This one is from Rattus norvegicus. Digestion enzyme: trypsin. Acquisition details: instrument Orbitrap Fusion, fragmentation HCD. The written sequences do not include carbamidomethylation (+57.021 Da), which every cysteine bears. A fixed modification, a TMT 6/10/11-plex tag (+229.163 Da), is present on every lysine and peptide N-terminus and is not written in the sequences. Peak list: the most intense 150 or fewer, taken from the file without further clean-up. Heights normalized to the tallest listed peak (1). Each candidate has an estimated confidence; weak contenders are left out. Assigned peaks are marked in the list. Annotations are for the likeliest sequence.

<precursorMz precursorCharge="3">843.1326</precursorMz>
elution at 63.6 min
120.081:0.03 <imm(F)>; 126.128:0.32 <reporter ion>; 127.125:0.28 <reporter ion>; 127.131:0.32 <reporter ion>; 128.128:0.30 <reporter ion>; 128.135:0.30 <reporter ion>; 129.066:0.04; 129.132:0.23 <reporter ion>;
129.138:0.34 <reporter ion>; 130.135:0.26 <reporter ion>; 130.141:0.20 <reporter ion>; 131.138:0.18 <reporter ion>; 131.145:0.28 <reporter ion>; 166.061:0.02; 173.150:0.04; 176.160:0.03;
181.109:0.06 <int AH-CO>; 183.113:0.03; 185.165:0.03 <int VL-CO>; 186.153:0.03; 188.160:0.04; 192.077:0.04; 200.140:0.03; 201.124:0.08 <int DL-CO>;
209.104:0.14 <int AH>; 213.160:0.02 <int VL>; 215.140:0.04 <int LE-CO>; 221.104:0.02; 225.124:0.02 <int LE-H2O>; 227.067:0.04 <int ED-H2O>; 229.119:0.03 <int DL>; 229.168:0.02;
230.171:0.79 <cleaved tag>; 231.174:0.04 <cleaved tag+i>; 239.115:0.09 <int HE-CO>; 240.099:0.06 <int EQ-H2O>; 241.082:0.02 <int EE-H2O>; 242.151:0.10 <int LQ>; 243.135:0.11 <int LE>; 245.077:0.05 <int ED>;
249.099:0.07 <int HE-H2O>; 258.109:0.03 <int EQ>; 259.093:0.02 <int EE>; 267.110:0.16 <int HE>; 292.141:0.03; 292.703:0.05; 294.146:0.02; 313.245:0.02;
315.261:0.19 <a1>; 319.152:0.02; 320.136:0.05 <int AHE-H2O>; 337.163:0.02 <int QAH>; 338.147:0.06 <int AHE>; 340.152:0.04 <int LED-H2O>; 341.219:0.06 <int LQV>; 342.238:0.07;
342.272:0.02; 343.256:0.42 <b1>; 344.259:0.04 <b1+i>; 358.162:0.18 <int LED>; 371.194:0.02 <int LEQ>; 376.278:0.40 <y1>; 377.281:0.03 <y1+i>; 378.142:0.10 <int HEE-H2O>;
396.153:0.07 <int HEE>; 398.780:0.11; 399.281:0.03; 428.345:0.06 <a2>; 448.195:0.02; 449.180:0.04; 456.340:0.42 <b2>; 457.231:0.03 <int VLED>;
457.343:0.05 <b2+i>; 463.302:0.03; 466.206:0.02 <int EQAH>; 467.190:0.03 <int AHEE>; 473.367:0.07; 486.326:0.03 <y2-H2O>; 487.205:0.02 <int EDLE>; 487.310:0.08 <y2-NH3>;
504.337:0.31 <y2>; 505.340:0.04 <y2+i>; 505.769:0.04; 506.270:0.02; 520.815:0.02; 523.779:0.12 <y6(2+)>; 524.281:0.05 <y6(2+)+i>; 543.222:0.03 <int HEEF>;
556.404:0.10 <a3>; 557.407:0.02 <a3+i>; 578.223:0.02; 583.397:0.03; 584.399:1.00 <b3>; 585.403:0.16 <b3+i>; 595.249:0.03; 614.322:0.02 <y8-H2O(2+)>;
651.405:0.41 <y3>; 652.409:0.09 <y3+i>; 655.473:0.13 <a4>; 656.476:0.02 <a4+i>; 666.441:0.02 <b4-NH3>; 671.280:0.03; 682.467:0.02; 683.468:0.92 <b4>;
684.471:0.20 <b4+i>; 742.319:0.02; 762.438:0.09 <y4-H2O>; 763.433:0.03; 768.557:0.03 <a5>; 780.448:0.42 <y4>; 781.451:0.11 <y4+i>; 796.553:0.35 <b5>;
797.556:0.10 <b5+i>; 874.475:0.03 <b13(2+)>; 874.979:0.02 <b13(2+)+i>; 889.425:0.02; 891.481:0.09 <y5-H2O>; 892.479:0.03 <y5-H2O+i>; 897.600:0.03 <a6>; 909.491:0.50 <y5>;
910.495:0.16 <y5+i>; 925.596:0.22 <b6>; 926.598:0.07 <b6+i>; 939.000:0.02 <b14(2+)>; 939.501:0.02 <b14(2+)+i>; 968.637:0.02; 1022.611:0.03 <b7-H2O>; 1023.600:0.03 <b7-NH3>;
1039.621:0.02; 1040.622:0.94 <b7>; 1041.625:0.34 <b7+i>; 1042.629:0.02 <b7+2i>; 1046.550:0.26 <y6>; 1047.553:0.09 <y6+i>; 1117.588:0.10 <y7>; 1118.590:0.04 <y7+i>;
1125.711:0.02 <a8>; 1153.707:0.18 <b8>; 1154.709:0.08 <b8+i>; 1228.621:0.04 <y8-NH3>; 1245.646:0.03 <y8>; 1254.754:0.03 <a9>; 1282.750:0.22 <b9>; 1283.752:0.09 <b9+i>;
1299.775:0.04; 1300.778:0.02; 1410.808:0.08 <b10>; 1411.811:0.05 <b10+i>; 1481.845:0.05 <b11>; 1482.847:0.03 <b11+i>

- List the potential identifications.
  1. LLQVLEDLEQAHEEFQK: 99%

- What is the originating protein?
  RAS protein activator like 1 (Rasal1, D3ZHY9), residues 783 to 799.